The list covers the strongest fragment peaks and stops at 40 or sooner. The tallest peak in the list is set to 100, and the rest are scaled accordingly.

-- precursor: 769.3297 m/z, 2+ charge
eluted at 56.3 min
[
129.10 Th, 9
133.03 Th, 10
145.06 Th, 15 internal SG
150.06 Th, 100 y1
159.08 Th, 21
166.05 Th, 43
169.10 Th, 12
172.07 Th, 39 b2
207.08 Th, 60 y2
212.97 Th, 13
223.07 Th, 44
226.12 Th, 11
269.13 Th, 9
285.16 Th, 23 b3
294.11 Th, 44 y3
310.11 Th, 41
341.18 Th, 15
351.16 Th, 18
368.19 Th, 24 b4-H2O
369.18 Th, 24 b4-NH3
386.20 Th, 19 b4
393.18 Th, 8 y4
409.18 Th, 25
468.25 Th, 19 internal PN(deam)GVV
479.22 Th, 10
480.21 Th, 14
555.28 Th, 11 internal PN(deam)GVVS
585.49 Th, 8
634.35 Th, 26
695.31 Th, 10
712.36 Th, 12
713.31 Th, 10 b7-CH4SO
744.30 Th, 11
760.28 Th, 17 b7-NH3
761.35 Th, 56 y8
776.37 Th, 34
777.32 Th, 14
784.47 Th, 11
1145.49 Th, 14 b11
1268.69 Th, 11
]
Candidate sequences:
#1 GNLTDM(ox)EPN(deam)GVVSGM (confidence 95%)
PTMs: oxidation on M6 and deamidation on N9
Chemical formula: C61H100N16O26S2
Calculated mass: 1536.6436 Da
Mass error: +0.8 ppm
Cleavages seen: 8 of 14
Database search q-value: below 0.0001
Protein: 4-hydroxyphenylpyruvate dioxygenase (HPD, Q5EA20)
Location: 379-393
Neutral mass: 1536.645 Da

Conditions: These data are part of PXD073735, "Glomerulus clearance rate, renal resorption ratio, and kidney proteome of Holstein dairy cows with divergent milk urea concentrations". Organism of origin: Bos taurus. Sample details: strain: German Holstein; material: kidney cortex and medulla; medium: total mixed ration, 15% crude protein. Proteins were proteolysed with trypsin. For these measurements the instrument was Q Exactive HF.